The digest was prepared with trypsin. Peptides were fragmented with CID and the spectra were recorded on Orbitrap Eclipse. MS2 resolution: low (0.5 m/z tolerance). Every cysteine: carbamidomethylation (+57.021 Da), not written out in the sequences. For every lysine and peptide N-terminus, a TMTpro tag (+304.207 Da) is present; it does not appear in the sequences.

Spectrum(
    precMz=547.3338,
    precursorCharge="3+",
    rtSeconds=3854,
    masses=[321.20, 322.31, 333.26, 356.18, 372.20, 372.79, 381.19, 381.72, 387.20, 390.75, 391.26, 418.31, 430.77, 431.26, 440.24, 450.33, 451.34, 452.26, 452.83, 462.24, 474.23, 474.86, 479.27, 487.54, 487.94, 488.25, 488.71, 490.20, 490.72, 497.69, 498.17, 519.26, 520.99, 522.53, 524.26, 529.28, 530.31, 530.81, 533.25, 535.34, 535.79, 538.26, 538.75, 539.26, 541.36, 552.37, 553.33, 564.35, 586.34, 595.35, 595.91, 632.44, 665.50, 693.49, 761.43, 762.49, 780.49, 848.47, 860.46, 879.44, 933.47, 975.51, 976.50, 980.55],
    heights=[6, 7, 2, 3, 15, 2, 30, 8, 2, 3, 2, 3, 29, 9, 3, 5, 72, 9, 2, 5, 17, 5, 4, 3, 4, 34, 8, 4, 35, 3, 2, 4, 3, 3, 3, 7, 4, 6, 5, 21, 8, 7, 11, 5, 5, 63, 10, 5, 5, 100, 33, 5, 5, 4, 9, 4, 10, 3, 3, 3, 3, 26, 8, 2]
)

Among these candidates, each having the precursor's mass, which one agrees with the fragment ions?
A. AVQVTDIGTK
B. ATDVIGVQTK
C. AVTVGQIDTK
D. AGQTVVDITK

D: AGQTVVDITK. Matched b and y ions stand at 5 for A, 6 for B, 8 for C and 13 for D.

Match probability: 99%
Fragment annotation: b9 2+ at 595.35 | y1 at 451.34 | y2 at 552.37 | b7 2+ at 488.25 | b5 2+ at 381.19 | b6 2+ at 430.77 | b7 at 975.51 | y2-NH3 at 535.34 | b5-H2O 2+ at 372.20 | y2 isotope at 553.33 | y4 at 780.49 | b5 at 761.43 | y1 isotope at 452.26 | b8-H2O 2+ at 535.79 | b7 isotope at 976.50 | y3 at 665.50 | y5 2+ at 440.24 | b6 at 860.46